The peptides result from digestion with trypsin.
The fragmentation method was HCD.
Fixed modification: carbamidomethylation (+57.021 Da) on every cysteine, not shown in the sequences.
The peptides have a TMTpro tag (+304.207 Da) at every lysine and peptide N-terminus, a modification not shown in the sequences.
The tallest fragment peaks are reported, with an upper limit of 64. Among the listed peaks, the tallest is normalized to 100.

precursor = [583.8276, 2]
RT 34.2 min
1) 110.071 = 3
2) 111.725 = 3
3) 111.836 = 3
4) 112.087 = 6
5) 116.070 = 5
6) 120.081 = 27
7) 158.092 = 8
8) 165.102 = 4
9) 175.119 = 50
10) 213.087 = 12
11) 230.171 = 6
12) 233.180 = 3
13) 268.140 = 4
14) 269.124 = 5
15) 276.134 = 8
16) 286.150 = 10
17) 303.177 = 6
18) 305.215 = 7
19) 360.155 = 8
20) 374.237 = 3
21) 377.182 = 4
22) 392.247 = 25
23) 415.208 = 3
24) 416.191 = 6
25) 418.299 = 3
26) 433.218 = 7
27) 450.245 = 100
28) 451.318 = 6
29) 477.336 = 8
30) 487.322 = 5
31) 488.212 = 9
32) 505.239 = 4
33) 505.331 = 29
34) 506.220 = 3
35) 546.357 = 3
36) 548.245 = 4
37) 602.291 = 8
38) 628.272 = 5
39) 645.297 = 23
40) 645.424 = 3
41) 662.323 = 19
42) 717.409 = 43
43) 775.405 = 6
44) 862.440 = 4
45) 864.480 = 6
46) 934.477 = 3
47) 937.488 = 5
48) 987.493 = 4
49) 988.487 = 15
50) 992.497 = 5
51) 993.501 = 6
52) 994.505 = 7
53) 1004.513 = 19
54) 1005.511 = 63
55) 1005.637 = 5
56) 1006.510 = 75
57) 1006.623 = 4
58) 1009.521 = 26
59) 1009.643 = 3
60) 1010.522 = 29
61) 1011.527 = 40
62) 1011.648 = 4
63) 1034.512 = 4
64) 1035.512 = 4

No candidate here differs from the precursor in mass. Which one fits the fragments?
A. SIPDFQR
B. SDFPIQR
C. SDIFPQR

Chosen: A (SIPDFQR). The b and y ion matches total 9 for A, 5 for B and 5 for C.

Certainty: very high
Peak assignments:
  112.087 imm R-NH3
  120.081 imm F
  158.092 y1-NH3
  175.119 y1
  213.087 internal PD
  276.134 internal FQ
  286.150 y2-NH3
  303.177 y2
  305.215 tag ion
  360.155 internal PDF
  392.247 b1
  433.218 y3-NH3
  450.245 y3
  477.336 a2
  487.322 b2-H2O
  488.212 internal PDFQ
  505.331 b2
  548.245 y4-NH3
  645.297 y5-NH3
  662.323 y5
  717.409 b4
  775.405 y6
  864.480 b5